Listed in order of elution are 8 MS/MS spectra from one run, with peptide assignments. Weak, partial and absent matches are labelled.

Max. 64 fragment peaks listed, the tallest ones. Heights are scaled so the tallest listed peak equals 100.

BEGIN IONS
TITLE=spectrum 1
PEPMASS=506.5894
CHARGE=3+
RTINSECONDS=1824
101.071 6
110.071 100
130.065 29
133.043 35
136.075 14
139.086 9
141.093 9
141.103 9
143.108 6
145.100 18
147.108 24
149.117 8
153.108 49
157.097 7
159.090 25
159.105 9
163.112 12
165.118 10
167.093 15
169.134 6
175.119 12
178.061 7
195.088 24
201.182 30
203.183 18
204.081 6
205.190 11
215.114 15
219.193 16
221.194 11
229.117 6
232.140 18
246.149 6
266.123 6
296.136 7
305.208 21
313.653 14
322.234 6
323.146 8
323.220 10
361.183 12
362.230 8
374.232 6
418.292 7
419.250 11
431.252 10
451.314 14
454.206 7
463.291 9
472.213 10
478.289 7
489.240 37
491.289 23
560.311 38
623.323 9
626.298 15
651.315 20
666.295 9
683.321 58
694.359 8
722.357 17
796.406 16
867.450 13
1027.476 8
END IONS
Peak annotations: imm(H) (110.071); y_5 (683.321); y_3 (489.240); imm(C(cam)) (133.043); imm(W) (159.090); int. GH (195.088); b_1 (491.289); b_2 (651.315); b_3 (722.357); y_6 (796.406); int. GH-28 (167.093); y_4 (626.298); y_4^2 (313.653); y_7 (867.450); y_2 (361.183); y_1 (175.119); y_3-17 (472.213); a_2 (623.323); a_1 (463.291); y_5-17 (666.295); int. GHQ (323.146); a_3 (694.359); y_8 (1027.476); imm(Q) (101.071); int. HQ (266.123)
Peptide call: [+304.2054]-WC[+57.0215]AIGHQE[+57.0215]R 0.60

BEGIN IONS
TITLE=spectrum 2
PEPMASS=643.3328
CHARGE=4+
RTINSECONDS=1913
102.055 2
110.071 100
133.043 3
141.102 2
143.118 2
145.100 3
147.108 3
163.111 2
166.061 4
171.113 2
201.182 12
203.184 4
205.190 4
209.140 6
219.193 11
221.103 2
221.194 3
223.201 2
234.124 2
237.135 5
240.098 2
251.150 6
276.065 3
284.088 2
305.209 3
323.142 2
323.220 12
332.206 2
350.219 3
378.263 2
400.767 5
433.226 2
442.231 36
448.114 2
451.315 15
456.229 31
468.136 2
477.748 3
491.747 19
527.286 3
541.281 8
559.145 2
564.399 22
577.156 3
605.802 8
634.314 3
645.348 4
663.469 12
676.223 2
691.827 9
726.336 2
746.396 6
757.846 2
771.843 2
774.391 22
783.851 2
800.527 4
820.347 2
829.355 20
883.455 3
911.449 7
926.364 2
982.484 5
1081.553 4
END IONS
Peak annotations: imm(H) (110.071); b_5^2 (456.229); y_2 (564.399); b_4 (774.391); b_12^2 (829.355); b_6^2 (491.747); y_1 (451.315); y_3 (663.469); b_10^2 (691.827); b_8^2 (605.802); b_7^2 (541.281); b_5 (911.449); int. HV-28 (209.140); a_4 (746.396); int. IH (251.150); b_6 (982.484); int. HV (237.135); y_4^2 (400.767); b_3 (645.348); y_4 (800.527); b_7 (1081.553); a_5 (883.455); int. DC[+57.0215] (276.065); imm(C(cam)) (133.043); int. IHV (350.219); b_9^2 (634.314); y_5^3 (305.209); int. GDC[+57.0215]D (448.114); int. AV-28 (143.118); b_12-18^2 (820.347); imm(E) (102.055); int. AV (171.113); b_11^2 (771.843)
Peptide call: [+304.2054]-Q[-17.0265]QTEHAVEGDC[+57.0215]DIHVLK[+304.2054] 0.35; [+304.2054]-QQ[-17.0265]TEHAVEGDC[+57.0215]DIHVLK[+304.2054] 0.35

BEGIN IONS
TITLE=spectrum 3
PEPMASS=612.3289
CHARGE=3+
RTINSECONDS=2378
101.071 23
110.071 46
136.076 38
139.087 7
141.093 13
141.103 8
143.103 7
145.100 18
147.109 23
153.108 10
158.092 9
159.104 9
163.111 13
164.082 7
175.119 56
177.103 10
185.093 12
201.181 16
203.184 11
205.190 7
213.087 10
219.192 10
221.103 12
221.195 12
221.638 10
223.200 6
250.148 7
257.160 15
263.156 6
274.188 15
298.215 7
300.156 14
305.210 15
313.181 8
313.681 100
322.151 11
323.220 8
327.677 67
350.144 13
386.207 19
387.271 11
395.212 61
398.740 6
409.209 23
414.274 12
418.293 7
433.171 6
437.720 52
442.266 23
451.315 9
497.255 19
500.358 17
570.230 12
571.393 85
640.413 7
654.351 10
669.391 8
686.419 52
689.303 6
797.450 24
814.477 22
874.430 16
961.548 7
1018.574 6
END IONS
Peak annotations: -
Peptide call: unidentified

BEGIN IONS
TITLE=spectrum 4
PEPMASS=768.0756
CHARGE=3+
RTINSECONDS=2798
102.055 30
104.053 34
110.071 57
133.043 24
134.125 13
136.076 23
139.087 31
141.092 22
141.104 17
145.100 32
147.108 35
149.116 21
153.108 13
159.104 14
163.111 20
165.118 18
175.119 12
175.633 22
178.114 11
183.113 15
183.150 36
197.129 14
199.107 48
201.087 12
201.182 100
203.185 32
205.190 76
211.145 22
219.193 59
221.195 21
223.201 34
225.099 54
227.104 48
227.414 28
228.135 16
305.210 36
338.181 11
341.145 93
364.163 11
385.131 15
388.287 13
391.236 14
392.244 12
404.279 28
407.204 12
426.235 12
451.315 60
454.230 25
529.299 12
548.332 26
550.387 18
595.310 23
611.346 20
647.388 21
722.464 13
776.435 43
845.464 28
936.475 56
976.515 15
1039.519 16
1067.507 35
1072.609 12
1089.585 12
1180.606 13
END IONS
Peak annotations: y_1 (451.315); b_6 (936.475); b_5 (776.435); whole tag (305.210); b_7 (1067.507); imm(M) (104.053); imm(E) (102.055); b_1 (404.279); b_3 (548.332); imm(C(cam)) (133.043); b_4 (647.388); y_2 (550.387); a_7 (1039.519); y_4 (722.464); b_8 (1180.606)
Peptide call: [+304.2054]-VSGVEC[+57.0215]MIVAN[+0.9840]DATVK[+304.2054] 0.75; [+304.2054]-VSGVEC[+57.0215]MIVANDATVK[+304.2054] picked at isotope +1 0.10

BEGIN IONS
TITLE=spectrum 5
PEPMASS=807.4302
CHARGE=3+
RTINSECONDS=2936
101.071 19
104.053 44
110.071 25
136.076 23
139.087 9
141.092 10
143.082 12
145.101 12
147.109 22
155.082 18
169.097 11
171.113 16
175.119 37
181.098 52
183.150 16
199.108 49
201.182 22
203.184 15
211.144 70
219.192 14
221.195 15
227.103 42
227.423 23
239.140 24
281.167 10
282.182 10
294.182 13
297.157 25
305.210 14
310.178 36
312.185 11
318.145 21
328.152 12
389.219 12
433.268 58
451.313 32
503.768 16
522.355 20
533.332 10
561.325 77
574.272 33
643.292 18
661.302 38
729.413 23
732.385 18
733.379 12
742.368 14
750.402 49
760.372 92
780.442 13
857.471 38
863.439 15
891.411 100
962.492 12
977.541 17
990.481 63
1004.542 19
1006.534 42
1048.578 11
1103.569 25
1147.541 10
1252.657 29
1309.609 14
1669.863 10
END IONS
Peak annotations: b_6 (891.411); b_5 (760.372); b_7 (990.481); imm(M) (104.053); y_6 (1006.534); b_4 (661.302); b_3 (574.272); y_1 (451.313); b_8 (1103.569); int. SVM (318.145); y_2 (522.355); b_4-18 (643.292); y_6^2 (503.768); b_5-18 (742.368); whole tag (305.210); y_4 (780.442); a_7 (962.492)
Peptide call: [+304.2054]-N[-17.0265]GDSVMVLPTIPEEEAK[+304.2054] 0.70

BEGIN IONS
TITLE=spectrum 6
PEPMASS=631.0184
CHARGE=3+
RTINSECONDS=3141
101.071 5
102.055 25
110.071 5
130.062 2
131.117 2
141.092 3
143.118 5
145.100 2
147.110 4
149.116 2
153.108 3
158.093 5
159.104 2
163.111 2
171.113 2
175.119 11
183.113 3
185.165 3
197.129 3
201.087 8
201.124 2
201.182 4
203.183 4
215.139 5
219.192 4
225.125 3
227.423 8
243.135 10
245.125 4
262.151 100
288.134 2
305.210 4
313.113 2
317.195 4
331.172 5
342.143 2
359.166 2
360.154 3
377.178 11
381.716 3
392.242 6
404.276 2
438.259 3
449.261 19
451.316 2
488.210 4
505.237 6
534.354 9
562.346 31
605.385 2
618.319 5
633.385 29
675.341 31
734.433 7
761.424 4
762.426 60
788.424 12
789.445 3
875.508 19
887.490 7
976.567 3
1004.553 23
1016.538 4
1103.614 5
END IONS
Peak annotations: y_2 (262.151); b_5 (762.426); y_6 (675.341); b_3 (562.346); b_4 (633.385); imm(E) (102.055); b_7 (1004.553); b_6 (875.508); b_2 (449.261); y_7 (788.424); y_3 (377.178); y_1 (175.119); int. EL (243.135); a_3 (534.354); int. AE (201.087); a_5 (734.433); y_8 (887.490); y_4 (505.237); b_1 (392.242); y_1-17 (158.093); int. GI-28 (143.118); b_8 (1103.614); int. EL-28 (215.139); y_5 (618.319); imm(Q) (101.071); whole tag (305.210); y_4-17 (488.210); y_2-17 (245.125); y_9 (1016.538); y_3-17 (360.154); int. EL-18 (225.125); int. GI (171.113); y_3-18 (359.166)
Peptide call: [+304.2054]-SGIAELEVLGLQN[+0.9840]SR 0.99
Formula: C74[13C]7H139N22[15N]O28
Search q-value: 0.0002

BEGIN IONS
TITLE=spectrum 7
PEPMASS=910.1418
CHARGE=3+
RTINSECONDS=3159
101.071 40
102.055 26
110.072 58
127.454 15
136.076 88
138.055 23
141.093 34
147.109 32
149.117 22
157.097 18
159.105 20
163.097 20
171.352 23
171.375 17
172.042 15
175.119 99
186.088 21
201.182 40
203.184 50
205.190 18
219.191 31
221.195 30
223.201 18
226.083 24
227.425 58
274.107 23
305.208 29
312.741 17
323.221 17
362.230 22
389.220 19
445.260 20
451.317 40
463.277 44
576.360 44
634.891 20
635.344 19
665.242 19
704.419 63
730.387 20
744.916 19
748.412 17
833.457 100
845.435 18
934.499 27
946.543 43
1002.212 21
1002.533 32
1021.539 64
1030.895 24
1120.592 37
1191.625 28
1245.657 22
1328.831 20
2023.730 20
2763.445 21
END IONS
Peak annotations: b_5 (833.457); y_1 (175.119); imm(Y) (136.076); b_4 (704.419); b_2 (463.277); b_3 (576.360); b_6 (946.543); imm(Q) (101.071); y_10 (1120.592); whole tag (305.208); y_11 (1191.625); y_8 (934.499); imm(E) (102.055); b_9 (1245.657); b_1 (362.230); int. GQ (186.088); b_2-18 (445.260); y_5 (635.344)
Peptide call: [+304.2054]-GTIQELGQNQYAVSGEIFVVDR picked at isotope +1 0.85; [+304.2054]-GTIQELGQNQ[+0.9840]YAVSGEIFVVDR 0.10; [+304.2054]-GTIQELGQN[+0.9840]QYAVSGEIFVVDR 0.05
Formula: C113[13C]7H191N32[15N]O39
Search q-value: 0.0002

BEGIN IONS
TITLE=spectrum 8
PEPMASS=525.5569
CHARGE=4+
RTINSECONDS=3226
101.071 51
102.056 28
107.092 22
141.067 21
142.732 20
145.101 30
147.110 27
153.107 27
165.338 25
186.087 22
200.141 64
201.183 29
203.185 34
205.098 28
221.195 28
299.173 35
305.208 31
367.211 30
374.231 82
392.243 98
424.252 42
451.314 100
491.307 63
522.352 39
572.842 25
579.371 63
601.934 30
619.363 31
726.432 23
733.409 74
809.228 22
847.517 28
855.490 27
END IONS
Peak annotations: y_1 (451.314); b_1 (392.243); b_4 (733.409); y_3 (579.371); b_2 (491.307); imm(Q) (101.071); y_2 (522.352); whole tag (305.208); b_3 (619.363); imm(E) (102.056); y_5 (855.490); y_4 (726.432)
Peptide call: [+304.2054]-SVQNLANLVEFGAK[+304.2054] picked at isotope +1 0.95
Formula: C80[13C]14H156N24[15N]2O27
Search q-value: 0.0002

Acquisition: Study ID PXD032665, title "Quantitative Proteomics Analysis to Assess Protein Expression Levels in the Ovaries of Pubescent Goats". The biological source of the sample is Capra hircus. Sample conditions: strain: Anhui white goat; material: ovary; itraq mix: prepubertal and pubertal ovaries. Cleaved with trypsin. Acquired on Q Exactive HF.